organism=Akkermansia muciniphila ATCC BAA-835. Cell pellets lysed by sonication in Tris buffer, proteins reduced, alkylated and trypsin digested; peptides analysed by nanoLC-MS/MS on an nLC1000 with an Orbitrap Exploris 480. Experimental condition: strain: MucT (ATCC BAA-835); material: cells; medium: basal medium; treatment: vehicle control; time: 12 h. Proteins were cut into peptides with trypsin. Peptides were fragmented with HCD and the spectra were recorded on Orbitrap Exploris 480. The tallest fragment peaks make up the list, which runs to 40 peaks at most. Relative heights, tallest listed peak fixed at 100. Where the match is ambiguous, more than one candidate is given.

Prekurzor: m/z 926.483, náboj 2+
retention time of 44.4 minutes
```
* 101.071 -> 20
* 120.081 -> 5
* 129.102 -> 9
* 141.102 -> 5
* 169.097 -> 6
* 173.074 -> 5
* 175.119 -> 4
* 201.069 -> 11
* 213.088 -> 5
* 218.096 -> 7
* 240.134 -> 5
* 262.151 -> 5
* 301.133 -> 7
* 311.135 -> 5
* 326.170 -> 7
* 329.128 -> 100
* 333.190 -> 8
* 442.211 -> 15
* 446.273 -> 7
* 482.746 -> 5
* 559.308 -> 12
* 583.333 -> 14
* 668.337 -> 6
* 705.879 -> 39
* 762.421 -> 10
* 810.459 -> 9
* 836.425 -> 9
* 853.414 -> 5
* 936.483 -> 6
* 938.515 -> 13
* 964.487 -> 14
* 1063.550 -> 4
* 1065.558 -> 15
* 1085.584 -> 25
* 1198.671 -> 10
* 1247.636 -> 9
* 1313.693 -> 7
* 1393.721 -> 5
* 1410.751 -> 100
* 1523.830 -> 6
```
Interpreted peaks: 101.071 -> immonium Q, 120.081 -> immonium F, 173.074 -> a2, 175.119 -> y1, 201.069 -> b2, 213.088 -> PD internal, 262.151 -> y2, 301.133 -> a3, 326.170 -> LPD internal, 329.128 -> b3, 333.190 -> y3, 442.211 -> b4, 446.273 -> y4, 583.333 -> y5, 705.879 -> y12²⁺, 762.421 -> y13²⁺, 810.459 -> y7, 938.515 -> y8, 1085.584 -> y9, 1198.671 -> y10, 1313.693 -> y11, 1393.721 -> y12-NH3, 1410.751 -> y12, 1523.830 -> y13
Top candidate: (+26)-CAQLPDIFQNIHLASR
Confidence: 85%
Matched intensity: 78%
Backbone bonds with an ion: 13 of 15
Source protein: Saccharopine dehydrogenase (Amuc_0148, B2ULU8)
Location: 20-35